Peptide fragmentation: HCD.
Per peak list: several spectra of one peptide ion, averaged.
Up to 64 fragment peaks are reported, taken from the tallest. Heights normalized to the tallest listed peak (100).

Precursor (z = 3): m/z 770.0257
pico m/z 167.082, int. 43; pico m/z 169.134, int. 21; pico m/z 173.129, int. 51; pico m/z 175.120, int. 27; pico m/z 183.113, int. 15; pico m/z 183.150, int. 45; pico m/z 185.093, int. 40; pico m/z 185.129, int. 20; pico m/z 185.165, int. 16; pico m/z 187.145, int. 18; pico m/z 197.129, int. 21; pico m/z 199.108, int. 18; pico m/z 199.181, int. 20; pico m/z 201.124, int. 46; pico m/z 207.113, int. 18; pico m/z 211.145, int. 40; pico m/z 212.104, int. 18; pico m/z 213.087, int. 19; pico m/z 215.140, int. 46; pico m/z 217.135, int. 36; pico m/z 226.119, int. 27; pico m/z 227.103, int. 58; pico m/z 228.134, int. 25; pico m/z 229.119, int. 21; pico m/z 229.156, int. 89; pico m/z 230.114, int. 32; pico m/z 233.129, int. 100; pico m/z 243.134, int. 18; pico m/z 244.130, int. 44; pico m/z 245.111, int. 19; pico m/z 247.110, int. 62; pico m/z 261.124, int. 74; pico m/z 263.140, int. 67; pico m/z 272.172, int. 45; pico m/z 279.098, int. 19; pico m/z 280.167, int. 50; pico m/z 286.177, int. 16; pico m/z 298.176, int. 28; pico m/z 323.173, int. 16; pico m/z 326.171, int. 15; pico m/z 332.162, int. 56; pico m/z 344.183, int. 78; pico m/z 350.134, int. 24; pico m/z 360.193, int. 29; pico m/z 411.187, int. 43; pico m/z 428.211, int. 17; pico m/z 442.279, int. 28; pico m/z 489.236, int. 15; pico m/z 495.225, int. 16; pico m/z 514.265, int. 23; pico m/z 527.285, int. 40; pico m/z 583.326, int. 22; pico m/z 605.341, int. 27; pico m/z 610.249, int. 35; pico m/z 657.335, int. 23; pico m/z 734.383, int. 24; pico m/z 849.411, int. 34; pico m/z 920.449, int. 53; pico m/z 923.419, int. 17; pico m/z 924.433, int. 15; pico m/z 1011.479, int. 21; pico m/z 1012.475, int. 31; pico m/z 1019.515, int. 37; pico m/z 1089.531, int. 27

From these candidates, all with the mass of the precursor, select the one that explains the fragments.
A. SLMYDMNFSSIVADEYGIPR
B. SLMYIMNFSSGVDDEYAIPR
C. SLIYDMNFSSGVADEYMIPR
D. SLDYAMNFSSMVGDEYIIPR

The peptide is SLMYDMNFSSIVADEYGIPR (A). Series b and y, matched ions: 12 for A, 5 for B, 4 for C and 3 for D.

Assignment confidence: 99%
Ion assignments: 173.129 = a2; 175.120 = y1; 183.113 = b2-H2O; 201.124 = b2; 272.172 = y2; 332.162 = b3; 350.134 = internal EYG; 442.279 = y4; 495.225 = b4; 605.341 = y5; 610.249 = b5; 734.383 = y6; 849.411 = y7; 920.449 = y8; 1019.515 = y9